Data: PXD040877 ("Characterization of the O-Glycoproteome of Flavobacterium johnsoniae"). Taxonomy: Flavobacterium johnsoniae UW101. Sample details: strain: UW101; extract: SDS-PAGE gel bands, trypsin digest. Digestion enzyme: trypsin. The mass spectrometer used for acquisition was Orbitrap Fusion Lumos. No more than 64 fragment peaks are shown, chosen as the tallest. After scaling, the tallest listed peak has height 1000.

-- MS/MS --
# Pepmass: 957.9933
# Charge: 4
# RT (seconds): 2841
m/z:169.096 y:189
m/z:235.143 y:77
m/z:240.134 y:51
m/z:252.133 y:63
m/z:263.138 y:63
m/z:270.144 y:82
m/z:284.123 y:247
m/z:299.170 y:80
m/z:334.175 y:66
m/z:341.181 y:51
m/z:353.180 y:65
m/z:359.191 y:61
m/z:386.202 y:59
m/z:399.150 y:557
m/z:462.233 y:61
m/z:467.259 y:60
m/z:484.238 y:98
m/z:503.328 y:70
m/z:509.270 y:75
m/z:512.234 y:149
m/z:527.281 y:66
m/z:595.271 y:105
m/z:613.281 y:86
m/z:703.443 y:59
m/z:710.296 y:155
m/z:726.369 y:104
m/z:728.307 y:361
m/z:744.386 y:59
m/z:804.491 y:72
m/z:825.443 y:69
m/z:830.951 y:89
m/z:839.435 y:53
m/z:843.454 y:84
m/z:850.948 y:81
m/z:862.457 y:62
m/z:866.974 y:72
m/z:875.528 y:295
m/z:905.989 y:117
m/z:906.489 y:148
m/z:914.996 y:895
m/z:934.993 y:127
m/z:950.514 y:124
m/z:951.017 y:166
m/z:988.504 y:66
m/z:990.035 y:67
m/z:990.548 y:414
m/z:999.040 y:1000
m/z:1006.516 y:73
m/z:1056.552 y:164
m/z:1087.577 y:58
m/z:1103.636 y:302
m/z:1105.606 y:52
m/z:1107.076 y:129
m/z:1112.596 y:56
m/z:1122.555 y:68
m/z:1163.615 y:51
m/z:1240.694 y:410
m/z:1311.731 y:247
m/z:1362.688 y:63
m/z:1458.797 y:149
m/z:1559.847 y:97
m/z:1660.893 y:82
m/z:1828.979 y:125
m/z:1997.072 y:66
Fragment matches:
503.33 → y4
703.44 → y6 +TV
804.49 → y7 +T
875.53 → y8 +A
990.55 → y9 +D
1103.64 → y10 +L
1240.69 → y11 +H
1311.73 → y12 +A
1458.80 → y13 +F
1559.85 → y14 +T
1660.89 → y15 +T
830.95 → y15(2+)
1828.98 → y17 +PA
915.00 → y17(2+)
950.51 → y18(2+) +A
1997.07 → y19 +P
999.04 → y19(2+)
1056.55 → y20(2+) +D
1107.08 → y21(2+) +T
1163.62 → y22(2+) +L
1362.69 → y26(2+)
359.19 → b4
744.39 → b8
843.45 → b9 +V
1006.52 → b10 +Y
905.99 → y17-18(2+)
906.49 → y17-17(2+)
990.04 → y19-18(2+)
240.13 → b3-18
341.18 → b4-18
527.28 → b6-18
726.37 → b8-18
825.44 → b9-18
988.50 → b10-18
1087.58 → b11-18
169.10 → internal PA
235.14 → internal VY-28
252.13 → internal PAT-18
263.14 → internal VY
270.14 → internal PAT
284.12 → internal PAD
299.17 → internal VQA
334.18 → internal AVY
386.20 → internal SVQA
399.15 → internal PADD
462.23 → internal QAVY
512.23 → internal PADDL
613.28 → internal PADDLT
951.02 → y18(2+) iso1
Match: GSITSVQAVYVPADDLTDPAPATTFAHLDATTVLSRK
Assignment confidence: 99%
Mods: none
Elemental formula: C169H270N44O57
Calculated mass: 3827.9581 Da
Cleavages seen: 22 of 36
Protein: ATP synthase subunit beta (atpD, A5FLS1)
Species: Flavobacterium johnsoniae